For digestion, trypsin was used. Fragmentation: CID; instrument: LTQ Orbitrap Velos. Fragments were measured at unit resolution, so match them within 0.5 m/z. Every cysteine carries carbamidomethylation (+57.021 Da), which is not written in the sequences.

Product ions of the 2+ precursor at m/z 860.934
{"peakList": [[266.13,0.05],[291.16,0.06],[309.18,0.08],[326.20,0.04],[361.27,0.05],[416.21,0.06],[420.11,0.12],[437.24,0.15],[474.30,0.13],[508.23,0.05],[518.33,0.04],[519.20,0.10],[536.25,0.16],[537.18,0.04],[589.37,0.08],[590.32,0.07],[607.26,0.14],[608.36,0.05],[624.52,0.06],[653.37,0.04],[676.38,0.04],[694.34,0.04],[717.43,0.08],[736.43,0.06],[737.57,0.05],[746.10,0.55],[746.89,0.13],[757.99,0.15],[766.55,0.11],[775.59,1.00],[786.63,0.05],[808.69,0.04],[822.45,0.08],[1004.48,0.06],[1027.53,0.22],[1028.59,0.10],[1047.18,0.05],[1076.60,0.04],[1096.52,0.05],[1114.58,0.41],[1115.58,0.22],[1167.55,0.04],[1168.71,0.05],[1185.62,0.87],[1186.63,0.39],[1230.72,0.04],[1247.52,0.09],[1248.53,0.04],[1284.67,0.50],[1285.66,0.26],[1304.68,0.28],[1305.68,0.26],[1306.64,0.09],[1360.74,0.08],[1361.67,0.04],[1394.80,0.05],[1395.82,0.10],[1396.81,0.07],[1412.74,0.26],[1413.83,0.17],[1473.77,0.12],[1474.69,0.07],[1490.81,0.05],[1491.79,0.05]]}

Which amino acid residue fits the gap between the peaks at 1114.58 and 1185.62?
It works out to 71.04, which fits alanine (A) (residue mass 71.04).

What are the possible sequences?
NGHQVASYFQDLLTK - 99%

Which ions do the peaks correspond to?
y3: 361.27
y4: 474.30
y6: 717.43
y8: 1027.53
y9: 1114.58
y10: 1185.62
y11: 1284.67
y12: 1412.74
y13^2: 775.59
b3: 309.18
b4: 437.24
b5: 536.25
b6: 607.26
b7: 694.34
b9: 1004.48
b11: 1247.52
b12: 1360.74
b13: 1473.77
y9-H2O: 1096.52
y10-H2O: 1167.55
y10-NH3: 1168.71
y12-H2O: 1394.80
y13-H2O^2: 766.55
b3-H2O: 291.16
b4-NH3: 420.11
b5-H2O: 518.33
b5-NH3: 519.20
b7-H2O: 676.38
a5: 508.23
b5 13C: 537.18
b6 13C: 608.36
y8 13C: 1028.59
y9 13C: 1115.58
y10 13C: 1186.63
b11 13C: 1248.53
y11 13C: 1285.66
b12 13C: 1361.67
y12 13C: 1413.83
b13 13C: 1474.69

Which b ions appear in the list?
b3, b4, b5, b6, b7, b9, b11, b12 and b13.

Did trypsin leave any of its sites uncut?
Missed cleavages: none.

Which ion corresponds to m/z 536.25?
The annotation at m/z 536.25 is b5, which stands for the first 5 residues (NGHQV), charge 1+.